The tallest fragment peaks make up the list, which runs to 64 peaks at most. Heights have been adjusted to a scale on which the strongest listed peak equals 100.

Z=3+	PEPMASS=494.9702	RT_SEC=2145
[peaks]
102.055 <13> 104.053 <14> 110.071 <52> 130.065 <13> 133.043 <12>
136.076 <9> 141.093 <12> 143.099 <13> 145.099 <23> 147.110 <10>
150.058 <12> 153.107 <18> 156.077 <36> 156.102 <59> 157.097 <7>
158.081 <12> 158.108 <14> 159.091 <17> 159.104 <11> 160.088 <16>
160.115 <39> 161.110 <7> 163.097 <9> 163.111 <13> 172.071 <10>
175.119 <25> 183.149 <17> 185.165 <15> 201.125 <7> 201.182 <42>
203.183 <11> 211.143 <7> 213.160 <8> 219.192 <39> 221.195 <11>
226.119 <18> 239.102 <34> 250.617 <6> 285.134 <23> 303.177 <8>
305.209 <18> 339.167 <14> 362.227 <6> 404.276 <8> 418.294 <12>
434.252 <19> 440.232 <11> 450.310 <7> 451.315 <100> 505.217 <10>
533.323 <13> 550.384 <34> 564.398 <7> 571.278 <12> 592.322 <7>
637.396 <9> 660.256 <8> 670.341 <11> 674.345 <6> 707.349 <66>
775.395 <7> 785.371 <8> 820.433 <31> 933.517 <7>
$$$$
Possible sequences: {"[iTRAQ8plex]-TADDLLVK[iTRAQ8plex]": 0.95}
Modified residues: an iTRAQ 8-plex tag on the N-terminus and an iTRAQ 8-plex tag on K8; Monoisotopic mass: 1481.8915 Da; Error: -1.8 ppm; Cleavages seen: 5 of 7
Explained peaks: 305.209: cleaved tag; 451.315: y1; 550.384: y2; 592.322: b3; 707.349: b4; 820.433: b5; 933.517: b6

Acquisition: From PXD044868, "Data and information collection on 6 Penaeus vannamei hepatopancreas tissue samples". Species sampled: Penaeus vannamei. Experimental condition: material: hepatopancreas; treatment: white spot syndrome virus infection; time: 12 h post infection. The digest was prepared with trypsin. MS used: Q Exactive HF.